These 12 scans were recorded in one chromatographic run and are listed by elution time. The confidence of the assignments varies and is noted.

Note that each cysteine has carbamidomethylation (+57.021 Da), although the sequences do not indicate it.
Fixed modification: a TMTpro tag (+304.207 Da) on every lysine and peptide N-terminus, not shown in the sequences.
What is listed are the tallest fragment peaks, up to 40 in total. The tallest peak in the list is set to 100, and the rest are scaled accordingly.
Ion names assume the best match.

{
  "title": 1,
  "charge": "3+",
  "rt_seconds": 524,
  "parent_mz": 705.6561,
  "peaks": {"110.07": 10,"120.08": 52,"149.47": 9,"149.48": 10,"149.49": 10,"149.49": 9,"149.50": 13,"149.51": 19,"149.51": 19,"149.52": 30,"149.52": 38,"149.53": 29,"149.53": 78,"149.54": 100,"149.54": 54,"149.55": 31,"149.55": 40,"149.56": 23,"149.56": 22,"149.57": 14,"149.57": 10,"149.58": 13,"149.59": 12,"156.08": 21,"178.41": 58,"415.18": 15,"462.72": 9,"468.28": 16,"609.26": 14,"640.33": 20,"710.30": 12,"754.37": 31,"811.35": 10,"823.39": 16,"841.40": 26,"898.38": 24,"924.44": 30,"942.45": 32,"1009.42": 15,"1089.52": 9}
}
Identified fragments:
* 156.08 = y1 +H
* 415.18 = y3 +CV
* 609.26 = y5 +GH
* 710.30 = y6 +T
* 811.35 = y7 +T
* 898.38 = y8 +S
* 468.28 = b1 +Y
* 640.33 = b3 +GD
* 754.37 = b5 +GG
* 841.40 = b6 +S
* 942.45 = b7 +T
* 1089.52 = b8 +F
* 1009.42 = y9-NH3
* 823.39 = b6-H2O
* 924.44 = b7-H2O
* 110.07 = immonium H
* 120.08 = immonium F
Suggested sequence: YGDGGSTFQSTTGHCVH, probability 0.99
Mods: only the fixed ones
Monoisotopic mass: 2113.9448 Da
Precursor error: +0.8 ppm
Measured neutral mass: 2113.946 Da

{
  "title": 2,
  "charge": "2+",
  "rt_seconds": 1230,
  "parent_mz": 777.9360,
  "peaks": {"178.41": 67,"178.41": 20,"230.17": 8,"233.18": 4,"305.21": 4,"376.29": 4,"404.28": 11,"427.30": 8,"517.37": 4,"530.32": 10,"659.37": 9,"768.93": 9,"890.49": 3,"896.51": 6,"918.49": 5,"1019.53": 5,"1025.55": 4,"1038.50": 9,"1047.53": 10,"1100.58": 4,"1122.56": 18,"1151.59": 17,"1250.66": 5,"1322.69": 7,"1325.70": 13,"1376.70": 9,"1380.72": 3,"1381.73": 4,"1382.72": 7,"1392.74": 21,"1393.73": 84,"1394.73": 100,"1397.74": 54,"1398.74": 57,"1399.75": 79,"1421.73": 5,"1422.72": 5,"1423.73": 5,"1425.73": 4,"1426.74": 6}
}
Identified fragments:
* 659.37 = y3 +E(na)GK
* 1038.50 = y6 +SYE
* 1151.59 = y7 +I
* 404.28 = b1 +V
* 517.37 = b2 +I
* 896.51 = b5 +SYE
* 1047.53 = b6 +E(na)
* 376.29 = a1
* 1019.53 = a6
* 768.93 = precursor-H2O++
* 305.21 = whole tag
Suggested sequence: VISYEEGK plus a sodium ion in place of a proton (+21.982 Da), site not determined, probability 0.40
Measured neutral mass: 1553.857 Da

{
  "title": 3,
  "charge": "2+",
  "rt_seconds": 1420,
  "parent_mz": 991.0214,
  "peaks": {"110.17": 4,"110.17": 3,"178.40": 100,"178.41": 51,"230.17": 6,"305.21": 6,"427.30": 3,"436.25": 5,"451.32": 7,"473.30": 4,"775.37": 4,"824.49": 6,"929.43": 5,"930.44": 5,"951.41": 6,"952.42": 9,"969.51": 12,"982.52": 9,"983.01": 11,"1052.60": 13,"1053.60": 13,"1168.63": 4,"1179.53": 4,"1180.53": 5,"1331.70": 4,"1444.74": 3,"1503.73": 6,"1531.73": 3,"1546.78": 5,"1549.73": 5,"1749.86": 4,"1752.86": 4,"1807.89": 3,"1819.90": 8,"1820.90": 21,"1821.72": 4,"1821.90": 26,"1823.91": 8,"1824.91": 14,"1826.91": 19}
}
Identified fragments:
* 451.32 = y1 +K
* 1052.60 = y6
* 1444.74 = y9 +NYD
* 436.25 = b1 +M
* 929.43 = b5
* 1179.53 = b7 +VE(na)
* 305.21 = whole tag
* 930.44 = b5 13C
* 1053.60 = y6 13C
* 1180.53 = b7 13C
Suggested sequence: MTNYDVEHTIK plus a sodium ion in place of a proton (+21.982 Da), site not determined, probability 0.40
Measured neutral mass: 1980.028 Da

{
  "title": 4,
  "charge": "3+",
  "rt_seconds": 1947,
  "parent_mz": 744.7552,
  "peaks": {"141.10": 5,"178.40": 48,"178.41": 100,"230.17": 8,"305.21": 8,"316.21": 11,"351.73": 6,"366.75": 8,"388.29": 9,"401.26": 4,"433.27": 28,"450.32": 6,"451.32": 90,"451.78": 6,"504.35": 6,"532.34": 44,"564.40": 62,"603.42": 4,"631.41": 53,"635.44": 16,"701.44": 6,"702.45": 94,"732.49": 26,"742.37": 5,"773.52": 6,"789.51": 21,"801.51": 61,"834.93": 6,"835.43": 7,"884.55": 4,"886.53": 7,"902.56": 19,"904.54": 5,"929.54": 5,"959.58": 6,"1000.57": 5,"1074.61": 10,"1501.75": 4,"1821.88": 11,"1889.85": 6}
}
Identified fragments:
* 451.32 = y1 +K
* 564.40 = y2 +L
* 635.44 = y3 +A
* 732.49 = y4 +P
* 366.75 = y4++
* 789.51 = y5 +G
* 904.54 = y6 +D
* 433.27 = b1 +Q
* 532.34 = b2 +V
* 631.41 = b3 +V
* 702.45 = b4 +A
* 801.51 = b5 +V
* 902.56 = b6 +T
* 959.58 = b7 +G
* 1074.61 = b8 +D
* 886.53 = y6-H2O
* 1000.57 = y7-H2O
* 884.55 = b6-H2O
* 504.35 = a2
* 603.42 = a3
* 773.52 = a5
* 305.21 = whole tag
Suggested sequence: QVVAVTGDGT(-h2o)NDGPALK, probability 0.45 or QVVAVTGDGTND(-h2o)GPALK, probability 0.40
These differ only in where the modification sits.
Measured neutral mass: 2231.244 Da

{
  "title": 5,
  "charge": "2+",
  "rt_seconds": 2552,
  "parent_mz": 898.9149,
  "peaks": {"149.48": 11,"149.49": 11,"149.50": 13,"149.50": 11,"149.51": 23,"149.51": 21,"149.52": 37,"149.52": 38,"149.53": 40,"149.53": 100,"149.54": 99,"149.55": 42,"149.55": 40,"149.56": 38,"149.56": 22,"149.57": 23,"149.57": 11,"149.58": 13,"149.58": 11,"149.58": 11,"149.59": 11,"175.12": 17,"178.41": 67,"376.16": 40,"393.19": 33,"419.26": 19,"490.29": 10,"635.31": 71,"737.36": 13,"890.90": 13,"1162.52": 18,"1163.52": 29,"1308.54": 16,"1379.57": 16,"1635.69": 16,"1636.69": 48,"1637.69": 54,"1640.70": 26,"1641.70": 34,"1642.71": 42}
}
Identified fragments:
* 175.12 = y1 +R
* 393.19 = y2 +W(diox)
* 635.31 = y4 +IE
* 419.26 = b1 +N
* 490.29 = b2 +A
* 737.36 = b4 +SC
* 1162.52 = b7 +YFD
* 376.16 = y2-NH3
Suggested sequence: NASCYFDIEW(diox)R, probability 0.90
Mods: dioxidation on W10
Monoisotopic mass: 1795.8160 Da
Precursor error: -0.4 ppm
Measured neutral mass: 1795.815 Da

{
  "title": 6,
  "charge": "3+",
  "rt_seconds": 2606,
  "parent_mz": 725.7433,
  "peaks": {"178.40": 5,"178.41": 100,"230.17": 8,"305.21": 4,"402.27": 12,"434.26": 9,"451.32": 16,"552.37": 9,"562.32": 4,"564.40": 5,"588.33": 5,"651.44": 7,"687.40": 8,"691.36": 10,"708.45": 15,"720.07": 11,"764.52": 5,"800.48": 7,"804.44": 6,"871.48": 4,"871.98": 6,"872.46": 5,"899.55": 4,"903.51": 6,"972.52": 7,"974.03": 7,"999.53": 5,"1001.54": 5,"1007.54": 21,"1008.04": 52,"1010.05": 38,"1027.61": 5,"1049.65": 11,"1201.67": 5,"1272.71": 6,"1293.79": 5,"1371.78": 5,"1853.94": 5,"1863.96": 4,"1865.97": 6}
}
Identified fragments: none made
Suggested sequence: unassigned
Measured neutral mass: 2174.208 Da

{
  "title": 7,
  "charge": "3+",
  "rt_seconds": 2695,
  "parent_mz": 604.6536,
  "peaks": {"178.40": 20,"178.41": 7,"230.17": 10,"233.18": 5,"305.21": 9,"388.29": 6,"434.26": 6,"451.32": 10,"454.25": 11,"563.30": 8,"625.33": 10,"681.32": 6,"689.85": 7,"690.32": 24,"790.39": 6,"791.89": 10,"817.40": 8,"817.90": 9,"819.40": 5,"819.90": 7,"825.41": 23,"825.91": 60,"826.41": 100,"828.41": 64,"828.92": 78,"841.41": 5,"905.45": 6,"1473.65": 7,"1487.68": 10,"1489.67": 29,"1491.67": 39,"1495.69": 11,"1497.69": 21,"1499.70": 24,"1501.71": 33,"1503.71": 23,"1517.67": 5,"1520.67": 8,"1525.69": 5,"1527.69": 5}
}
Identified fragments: none made
Suggested sequence: no peptide assigned
Measured neutral mass: 1810.939 Da

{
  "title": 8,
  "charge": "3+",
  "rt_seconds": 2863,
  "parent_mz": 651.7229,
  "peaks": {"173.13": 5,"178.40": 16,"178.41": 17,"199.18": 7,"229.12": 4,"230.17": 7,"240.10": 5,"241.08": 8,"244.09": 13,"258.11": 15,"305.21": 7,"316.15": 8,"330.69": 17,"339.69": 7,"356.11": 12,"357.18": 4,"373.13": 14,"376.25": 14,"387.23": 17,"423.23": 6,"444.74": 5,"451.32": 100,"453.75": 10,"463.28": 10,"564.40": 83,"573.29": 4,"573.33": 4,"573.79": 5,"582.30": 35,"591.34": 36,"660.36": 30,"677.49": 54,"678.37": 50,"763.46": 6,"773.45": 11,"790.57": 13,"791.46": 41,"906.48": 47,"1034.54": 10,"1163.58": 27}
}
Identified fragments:
* 451.32 = y1 +K
* 564.40 = y2 +L
* 677.49 = y3 +L
* 790.57 = y4 +I
* 376.25 = b1 +A
* 463.28 = b2 +S
* 591.34 = b3 +Q
* 678.37 = b4 +S
* 791.46 = b5 +L
* 906.48 = b6 +D
* 1034.54 = b7 +Q
* 1163.58 = b8 +E
* 573.33 = b3-H2O
* 660.36 = b4-H2O
* 773.45 = b5-H2O
* 763.46 = a5
* 229.12 = int. LD
* 240.10 = int. QE-H2O
* 244.09 = int. DQ
* 258.11 = int. QE
* 316.15 = int. SLD
* 357.18 = int. LDQ
* 373.13 = int. DQE
* 305.21 = whole tag
Suggested sequence: ASQSLDQEILLK, probability 0.99
Mods: only the fixed ones
Monoisotopic mass: 1952.1439 Da
Precursor error: +1.5 ppm
Measured neutral mass: 1952.147 Da

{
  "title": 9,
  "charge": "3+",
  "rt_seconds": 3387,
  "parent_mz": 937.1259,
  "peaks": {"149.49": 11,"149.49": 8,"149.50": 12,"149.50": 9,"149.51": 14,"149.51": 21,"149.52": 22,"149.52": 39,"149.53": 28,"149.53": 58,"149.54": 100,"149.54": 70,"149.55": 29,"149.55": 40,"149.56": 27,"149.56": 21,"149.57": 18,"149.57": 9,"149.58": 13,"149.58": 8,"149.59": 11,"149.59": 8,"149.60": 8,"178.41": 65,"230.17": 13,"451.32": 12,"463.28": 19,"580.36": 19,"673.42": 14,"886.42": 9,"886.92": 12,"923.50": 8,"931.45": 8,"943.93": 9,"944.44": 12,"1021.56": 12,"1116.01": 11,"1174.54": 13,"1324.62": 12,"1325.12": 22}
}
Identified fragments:
* 451.32 = y1 +K
* 580.36 = y2 +E
* 923.50 = y5 +EVD
* 463.28 = b2 +GT
* 673.42 = b4 +PL
* 1021.56 = b7 +YGQ
* 931.45 = precursor-NH3+++
Suggested sequence: GTPLYGQPSWWGDDEVDEK and a sodium ion in place of a proton (+21.982 Da), position not fixed by the fragments, probability 0.40
Measured neutral mass: 2808.356 Da

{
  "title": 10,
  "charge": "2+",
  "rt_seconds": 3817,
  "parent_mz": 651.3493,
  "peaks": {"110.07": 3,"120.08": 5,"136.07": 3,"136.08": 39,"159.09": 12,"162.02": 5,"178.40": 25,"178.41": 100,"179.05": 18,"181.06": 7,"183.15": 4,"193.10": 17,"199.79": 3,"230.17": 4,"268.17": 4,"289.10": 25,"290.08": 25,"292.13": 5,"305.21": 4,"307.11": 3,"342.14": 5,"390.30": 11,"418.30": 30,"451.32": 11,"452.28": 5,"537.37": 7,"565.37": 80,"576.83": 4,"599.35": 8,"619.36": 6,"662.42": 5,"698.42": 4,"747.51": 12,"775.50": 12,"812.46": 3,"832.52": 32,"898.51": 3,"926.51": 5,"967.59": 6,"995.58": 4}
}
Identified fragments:
* 179.05 = y1 +C
* 307.11 = y2 +Q
* 418.30 = b1 +L
* 565.37 = b2 +F
* 662.42 = b3 +P
* 775.50 = b4 +I
* 832.52 = b5 +G
* 995.58 = b6 +Y
* 289.10 = y2-H2O
* 290.08 = y2-NH3
* 390.30 = a1
* 537.37 = a2
* 747.51 = a4
* 967.59 = a6
* 268.17 = int. PIG
* 292.13 = int. YQ
* 120.08 = immonium F
* 136.08 = immonium Y
* 305.21 = whole tag
Suggested sequence: LFPIGYQC, probability 0.99
Mods: only the fixed ones
Monoisotopic mass: 1300.6810 Da
Precursor error: +2.3 ppm
Measured neutral mass: 1300.684 Da

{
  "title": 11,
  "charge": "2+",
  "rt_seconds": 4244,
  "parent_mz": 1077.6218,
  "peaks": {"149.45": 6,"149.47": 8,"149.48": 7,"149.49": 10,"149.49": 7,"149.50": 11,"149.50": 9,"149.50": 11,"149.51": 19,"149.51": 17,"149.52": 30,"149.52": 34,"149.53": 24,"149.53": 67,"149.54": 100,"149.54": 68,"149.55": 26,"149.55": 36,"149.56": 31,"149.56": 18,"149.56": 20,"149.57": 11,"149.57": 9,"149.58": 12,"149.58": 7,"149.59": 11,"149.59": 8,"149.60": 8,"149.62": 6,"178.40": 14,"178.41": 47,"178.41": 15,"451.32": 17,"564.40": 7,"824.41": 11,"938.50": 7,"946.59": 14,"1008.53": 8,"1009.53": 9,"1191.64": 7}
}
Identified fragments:
* 451.32 = y1 +K
* 564.40 = y2 +I
* 946.59 = y6
* 824.41 = b4
* 1008.53 = b6 +IA
* 1009.53 = b6 13C
Suggested sequence: EENFIASIGPEVIK, probability 0.70
Measured neutral mass: 2153.229 Da

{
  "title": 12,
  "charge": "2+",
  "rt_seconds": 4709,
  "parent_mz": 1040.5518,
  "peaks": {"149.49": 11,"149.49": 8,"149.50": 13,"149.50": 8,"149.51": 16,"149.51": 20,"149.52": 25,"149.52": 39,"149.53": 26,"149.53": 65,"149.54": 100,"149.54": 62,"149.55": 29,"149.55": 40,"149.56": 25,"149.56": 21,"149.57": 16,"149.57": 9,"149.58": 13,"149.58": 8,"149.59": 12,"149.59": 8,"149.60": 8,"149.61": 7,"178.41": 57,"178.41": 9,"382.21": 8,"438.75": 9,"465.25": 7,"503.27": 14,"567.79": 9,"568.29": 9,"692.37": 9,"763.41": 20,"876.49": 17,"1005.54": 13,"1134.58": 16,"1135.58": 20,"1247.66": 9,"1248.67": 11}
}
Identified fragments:
* 465.25 = b1 +C
* 692.37 = b3 +LN
* 763.41 = b4 +A
* 876.49 = b5 +L
* 1005.54 = b6 +E
* 1134.58 = b7 +E
* 1247.66 = b8 +L
* 1135.58 = b7 13C
* 1248.67 = b8 13C
Suggested sequence: CLNALEELGTLQVTSQ, probability 0.90
Mods: only the fixed ones
Monoisotopic mass: 2079.0843 Da
Precursor error: +2.3 ppm
Measured neutral mass: 2079.089 Da

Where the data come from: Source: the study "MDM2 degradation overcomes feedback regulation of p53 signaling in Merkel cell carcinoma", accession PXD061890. The origin of the sample is Homo sapiens. The study tests whether degrading MDM2 (KTX-049, KT-253) activates p53 more potently than inhibiting it (DS-3032) in Merkel cell carcinoma. In this dataset, virus-positive MCC cell lines MKL-1 and WaGa were treated in triplicate with DMSO, KTX-049 or DS-3032 for 1 or 24 h. Their proteomes were profiled by TMT multiplexing, with each run being one fraction of a cell-line plex. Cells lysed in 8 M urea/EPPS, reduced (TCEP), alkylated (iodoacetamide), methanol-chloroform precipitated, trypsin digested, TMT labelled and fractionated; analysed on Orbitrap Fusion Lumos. Peptides were generated by digestion with trypsin. Spectra were acquired by HCD fragmentation; the instrument was Orbitrap Fusion Lumos.